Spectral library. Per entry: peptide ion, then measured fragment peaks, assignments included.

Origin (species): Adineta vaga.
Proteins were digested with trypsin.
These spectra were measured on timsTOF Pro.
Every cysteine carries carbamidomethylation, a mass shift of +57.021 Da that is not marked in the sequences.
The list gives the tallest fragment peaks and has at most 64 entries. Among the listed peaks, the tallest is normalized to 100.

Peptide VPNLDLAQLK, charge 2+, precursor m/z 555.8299
212.10	4	int. PN
260.20	4	y2
280.17	3	?
311.17	5	b3
313.19	5	int. LAQ
325.19	6	int. PNL
343.16	4	int. NLD
370.25	7	y3-18
371.23	7	y3-17
379.24	3	?
388.25	7	y3
396.26	6	?
423.19	9	?
428.22	5	int. DLAQ
440.22	12	int. PNLD
441.24	3	?
456.25	5	int. NLDL
459.29	24	y4
462.76	3	?
469.28	3	?
485.25	3	?
489.27	4	?
497.78	18	y9-17^2
506.30	100	y9^2
508.28	3	?
510.26	3	?
511.25	5	?
533.31	3	?
536.27	7	?
539.29	7	b5
541.30	10	?
547.32	6	prec-17^2
547.82	3	?
553.30	14	int. PNLDL
572.38	33	y5
596.35	6	?
607.31	6	?
614.30	4	?
624.34	14	int. PNLDLA
624.37	5	a6
638.32	3	?
641.36	7	?
652.37	12	b6
655.34	6	?
670.39	3	y6-17
687.40	61	y6
706.39	4	?
723.41	4	b7
735.37	3	?
740.44	6	?
743.34	12	?
752.40	13	?
768.43	4	?
800.49	49	y7
810.48	10	?
849.45	3	?
851.46	5	b8
856.42	5	?
866.48	3	?
897.51	8	y8-17
914.53	72	y8
925.50	4	?
1011.58	20	y9
1013.57	3	?
Estimated probability: 99%